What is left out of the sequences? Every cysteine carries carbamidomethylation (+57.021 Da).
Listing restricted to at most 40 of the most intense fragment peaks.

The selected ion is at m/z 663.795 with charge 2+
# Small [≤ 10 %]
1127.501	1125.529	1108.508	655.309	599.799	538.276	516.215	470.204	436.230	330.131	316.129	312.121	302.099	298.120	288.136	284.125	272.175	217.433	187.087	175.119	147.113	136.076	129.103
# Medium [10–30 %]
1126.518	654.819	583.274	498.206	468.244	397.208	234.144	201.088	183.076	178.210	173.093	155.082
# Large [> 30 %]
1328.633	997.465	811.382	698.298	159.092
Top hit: EAEWIDDAYSK, probability 0.99
Modified residues: none | Chemical formula: C59H83N13O22 | Calculated monoisotopic mass: 1325.5776 Da | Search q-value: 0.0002 | Taxon: Trichoplusia ni | Precursor neutral mass: 1325.575 Da | Residues the ladder does not order: E1-A2
Fragment matches: 129.10 = y1-H2O, 136.08 = immonium Y, 147.11 = y1, 159.09 = immonium W, 173.09 = a2, 183.08 = b2-H2O, 201.09 = b2, 234.14 = y2, 288.14 = internal-EW-CO, 298.12 = internal-EW-H2O, 302.10 = internal-DDA, 312.12 = b3-H2O, 316.13 = internal-EW, 330.13 = b3, 397.21 = y3, 468.24 = y4, 498.21 = b4-H2O, 516.22 = b4, 583.27 = y5, 698.30 = y6, 811.38 = y7, 997.47 = y8, 1108.51 = y9-H2O, 1126.52 = y9

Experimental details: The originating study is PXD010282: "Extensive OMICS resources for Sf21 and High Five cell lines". The study's record names Spodoptera frugiperda and Trichoplusia ni. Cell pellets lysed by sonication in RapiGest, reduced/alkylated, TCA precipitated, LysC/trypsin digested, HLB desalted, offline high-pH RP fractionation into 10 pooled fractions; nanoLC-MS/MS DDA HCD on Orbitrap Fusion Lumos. Digestion of the proteins employed trypsin. Peaks come from MaxQuant's processed lists, in which most multiply charged fragments are given as 1+.